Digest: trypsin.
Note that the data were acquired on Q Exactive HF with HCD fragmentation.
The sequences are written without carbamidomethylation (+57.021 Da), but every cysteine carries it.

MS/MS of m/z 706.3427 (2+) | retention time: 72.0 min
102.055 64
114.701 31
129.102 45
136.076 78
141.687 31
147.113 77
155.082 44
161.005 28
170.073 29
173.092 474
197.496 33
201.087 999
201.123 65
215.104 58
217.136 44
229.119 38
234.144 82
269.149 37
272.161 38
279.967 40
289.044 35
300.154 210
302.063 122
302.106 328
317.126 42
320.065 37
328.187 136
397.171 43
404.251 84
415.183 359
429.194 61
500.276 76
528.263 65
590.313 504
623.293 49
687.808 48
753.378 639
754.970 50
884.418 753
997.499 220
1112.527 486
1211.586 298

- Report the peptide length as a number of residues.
  13 residues.

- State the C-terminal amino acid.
  Residue: lysine (K).

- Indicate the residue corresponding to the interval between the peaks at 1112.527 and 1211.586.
  Between the peaks lies a gap of 99.059, matching valine (V), for which the residue mass is 99.068.

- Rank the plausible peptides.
    AEVDIMYGEGISK (confidence 99%)

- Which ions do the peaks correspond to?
  102.055 = imm E; 129.102 = y1-H2O; 136.076 = imm Y; 147.113 = y1; 173.092 = a2; 201.087 = b2; 201.123 = int IS; 215.104 = int VD; 229.119 = int EV; 234.144 = y2; 272.161 = a3; 300.154 = b3; 328.187 = int VDI; 397.171 = b4-H2O; 404.251 = y4; 415.183 = b4; 528.263 = b5; 590.313 = y6; 753.378 = y7; 884.418 = y8; 997.499 = y9; 1112.527 = y10; 1211.586 = y11

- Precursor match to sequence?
  The calculated value is m/z 706.3423, and the resulting error is +0.5 ppm.

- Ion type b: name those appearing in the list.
  b2, b3, b4 and b5.

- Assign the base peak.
  The m/z 201.087 peak is b2, meaning the first 2 residues (AE), charge 1+.

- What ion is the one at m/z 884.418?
  It is y8 at m/z 884.418: the last 8 residues (MYGEGISK), charge 1+.